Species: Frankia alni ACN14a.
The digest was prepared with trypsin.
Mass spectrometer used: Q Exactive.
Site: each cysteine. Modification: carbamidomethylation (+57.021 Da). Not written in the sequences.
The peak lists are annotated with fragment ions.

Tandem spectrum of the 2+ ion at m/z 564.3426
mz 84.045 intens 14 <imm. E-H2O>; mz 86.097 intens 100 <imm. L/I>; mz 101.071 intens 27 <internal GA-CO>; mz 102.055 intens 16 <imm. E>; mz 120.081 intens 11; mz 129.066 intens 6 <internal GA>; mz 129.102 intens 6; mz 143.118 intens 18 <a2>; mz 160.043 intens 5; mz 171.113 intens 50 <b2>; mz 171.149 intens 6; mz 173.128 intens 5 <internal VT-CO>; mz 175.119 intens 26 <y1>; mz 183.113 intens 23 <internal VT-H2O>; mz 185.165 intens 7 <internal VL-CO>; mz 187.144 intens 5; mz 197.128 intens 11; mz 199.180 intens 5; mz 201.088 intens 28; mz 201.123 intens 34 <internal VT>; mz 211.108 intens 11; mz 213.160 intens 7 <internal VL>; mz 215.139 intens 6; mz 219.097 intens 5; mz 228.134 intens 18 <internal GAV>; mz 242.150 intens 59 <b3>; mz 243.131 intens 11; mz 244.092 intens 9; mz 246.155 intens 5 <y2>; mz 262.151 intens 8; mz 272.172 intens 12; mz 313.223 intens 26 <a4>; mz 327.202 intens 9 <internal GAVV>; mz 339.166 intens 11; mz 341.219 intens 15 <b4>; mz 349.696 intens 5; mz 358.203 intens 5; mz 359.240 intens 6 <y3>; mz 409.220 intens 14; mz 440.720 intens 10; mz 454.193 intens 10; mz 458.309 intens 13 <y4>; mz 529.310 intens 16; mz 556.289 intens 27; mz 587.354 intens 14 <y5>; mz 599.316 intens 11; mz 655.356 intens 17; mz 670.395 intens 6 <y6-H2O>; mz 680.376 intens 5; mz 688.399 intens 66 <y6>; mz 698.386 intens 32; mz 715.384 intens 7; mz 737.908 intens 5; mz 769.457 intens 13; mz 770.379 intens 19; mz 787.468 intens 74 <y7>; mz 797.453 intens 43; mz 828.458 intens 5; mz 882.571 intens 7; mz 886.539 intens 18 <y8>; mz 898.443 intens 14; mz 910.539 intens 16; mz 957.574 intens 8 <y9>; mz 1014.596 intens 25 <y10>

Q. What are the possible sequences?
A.
* IGAVVTEVLAR (0.99)
Apparently also in the isolation window: ERDVVVVLEA, charge 2, m/z 564.82; its peaks: y2 219.097, b5 599.316, b6 698.386, b7 797.453, b8 910.539